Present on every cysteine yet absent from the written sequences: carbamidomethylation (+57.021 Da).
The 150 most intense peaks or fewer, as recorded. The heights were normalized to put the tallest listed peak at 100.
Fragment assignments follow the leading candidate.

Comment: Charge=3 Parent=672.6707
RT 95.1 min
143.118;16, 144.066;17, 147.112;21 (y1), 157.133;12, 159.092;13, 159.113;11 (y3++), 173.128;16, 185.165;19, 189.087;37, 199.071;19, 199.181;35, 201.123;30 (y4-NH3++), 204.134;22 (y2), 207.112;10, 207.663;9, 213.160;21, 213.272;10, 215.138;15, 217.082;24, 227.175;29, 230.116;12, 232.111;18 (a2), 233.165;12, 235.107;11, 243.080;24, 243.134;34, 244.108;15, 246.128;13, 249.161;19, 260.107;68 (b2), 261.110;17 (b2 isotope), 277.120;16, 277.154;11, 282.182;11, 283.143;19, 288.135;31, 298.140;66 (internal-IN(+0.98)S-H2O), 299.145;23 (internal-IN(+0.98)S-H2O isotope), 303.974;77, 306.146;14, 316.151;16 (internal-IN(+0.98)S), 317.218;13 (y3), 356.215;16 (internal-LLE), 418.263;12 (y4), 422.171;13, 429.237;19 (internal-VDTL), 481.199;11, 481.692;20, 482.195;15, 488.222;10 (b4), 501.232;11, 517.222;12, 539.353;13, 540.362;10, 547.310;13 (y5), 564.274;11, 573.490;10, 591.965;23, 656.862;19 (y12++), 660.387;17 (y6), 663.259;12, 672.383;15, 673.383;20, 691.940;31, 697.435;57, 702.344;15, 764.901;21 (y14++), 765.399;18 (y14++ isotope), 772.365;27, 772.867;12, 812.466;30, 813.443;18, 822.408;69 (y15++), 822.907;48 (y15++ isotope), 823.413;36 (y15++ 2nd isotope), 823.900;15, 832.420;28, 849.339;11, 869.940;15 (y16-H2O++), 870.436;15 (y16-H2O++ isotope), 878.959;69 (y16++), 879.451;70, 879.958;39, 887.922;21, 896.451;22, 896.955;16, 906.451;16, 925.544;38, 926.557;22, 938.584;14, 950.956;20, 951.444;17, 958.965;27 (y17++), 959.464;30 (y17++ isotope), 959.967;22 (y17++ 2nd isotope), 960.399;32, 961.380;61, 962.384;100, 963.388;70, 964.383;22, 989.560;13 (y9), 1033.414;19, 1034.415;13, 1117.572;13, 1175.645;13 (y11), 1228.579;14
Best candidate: VCIN(+0.98)SEHSVDTLLETLGK (near certain)
Matched intensity: 32%; Cleavages seen: 13 of 17; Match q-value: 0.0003; Organism: Bos taurus; Neutral mass: 2014.990 Da; Order not fixed by the main ion series: S5-E6, S8-V9, D10-L12

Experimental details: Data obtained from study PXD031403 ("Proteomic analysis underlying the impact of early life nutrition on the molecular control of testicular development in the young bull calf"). In terms of species, the sample is from Bos taurus. The sample: material: testes parenchyma. Proteolysis was carried out with trypsin. Spectra were recorded on Q Exactive using HCD fragmentation.